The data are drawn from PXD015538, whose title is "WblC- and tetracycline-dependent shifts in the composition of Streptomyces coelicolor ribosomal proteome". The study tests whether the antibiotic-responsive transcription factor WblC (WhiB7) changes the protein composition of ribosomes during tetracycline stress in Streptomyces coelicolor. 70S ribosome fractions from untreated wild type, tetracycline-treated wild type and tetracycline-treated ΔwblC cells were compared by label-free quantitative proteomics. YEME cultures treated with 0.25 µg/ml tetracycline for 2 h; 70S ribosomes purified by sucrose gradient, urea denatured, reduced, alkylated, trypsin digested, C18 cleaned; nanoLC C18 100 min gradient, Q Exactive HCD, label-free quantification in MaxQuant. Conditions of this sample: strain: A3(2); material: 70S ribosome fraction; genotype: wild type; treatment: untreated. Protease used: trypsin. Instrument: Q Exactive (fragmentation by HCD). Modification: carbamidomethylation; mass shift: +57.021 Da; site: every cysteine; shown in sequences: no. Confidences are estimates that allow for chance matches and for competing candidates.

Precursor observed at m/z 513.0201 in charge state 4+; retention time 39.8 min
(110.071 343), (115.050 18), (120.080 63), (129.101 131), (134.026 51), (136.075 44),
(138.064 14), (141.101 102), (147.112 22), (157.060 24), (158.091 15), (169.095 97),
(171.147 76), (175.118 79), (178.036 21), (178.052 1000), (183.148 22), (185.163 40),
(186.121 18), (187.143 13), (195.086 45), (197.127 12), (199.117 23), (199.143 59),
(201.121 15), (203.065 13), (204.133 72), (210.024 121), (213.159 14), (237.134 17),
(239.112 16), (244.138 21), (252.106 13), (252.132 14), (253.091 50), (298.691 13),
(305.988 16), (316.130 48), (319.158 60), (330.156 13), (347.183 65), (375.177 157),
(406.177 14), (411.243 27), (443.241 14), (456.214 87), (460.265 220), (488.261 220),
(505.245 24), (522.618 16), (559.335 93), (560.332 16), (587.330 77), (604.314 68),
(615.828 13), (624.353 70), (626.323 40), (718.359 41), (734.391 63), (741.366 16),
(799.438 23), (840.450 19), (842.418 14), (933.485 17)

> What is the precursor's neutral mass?
In daltons, 2048.051, from (m/z − 1.00728) × 4.

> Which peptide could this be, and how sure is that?
RSMIVPAM[+15.9949]LGHTIAVHN[+0.9840]GK [almost certain, 98%]

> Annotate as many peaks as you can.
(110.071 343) imm. H, (115.050 18) ?, (120.080 63) ?, (129.101 131) y1-H2O, (134.026 51) ?, (136.075 44) ?,
(138.064 14) ?, (141.101 102) ?, (147.112 22) y1, (157.060 24) ?, (158.091 15) ?, (169.095 97) ?,
(171.147 76) ?, (175.118 79) ?, (178.036 21) ?, (178.052 1000) ?, (183.148 22) ?, (185.163 40) ?,
(186.121 18) y2-H2O, (187.143 13) ?, (195.086 45) ?, (197.127 12) ?, (199.117 23) ?, (199.143 59) ?,
(201.121 15) ?, (203.065 13) ?, (204.133 72) y2, (210.024 121) ?, (213.159 14) ?, (237.134 17) ?,
(239.112 16) ?, (244.138 21) b2, (252.106 13) ?, (252.132 14) ?, (253.091 50) ?, (298.691 13) ?,
(305.988 16) ?, (316.130 48) int. PAM[+15.9949], (319.158 60) y3, (330.156 13) ?, (347.183 65) a3, (375.177 157) b3,
(406.177 14) ?, (411.243 27) ?, (443.241 14) ?, (456.214 87) y4, (460.265 220) a4, (488.261 220) b4,
(505.245 24) ?, (522.618 16) ?, (559.335 93) a5, (560.332 16) ?, (587.330 77) b5, (604.314 68) ?,
(615.828 13) ?, (624.353 70) ?, (626.323 40) y6, (718.359 41) ?, (734.391 63) ?, (741.366 16) ?,
(799.438 23) ?, (840.450 19) y8, (842.418 14) ?, (933.485 17) ?

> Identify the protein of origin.
Small ribosomal subunit protein uS19 (rpsS, Q9L0D6), residues 37 to 55.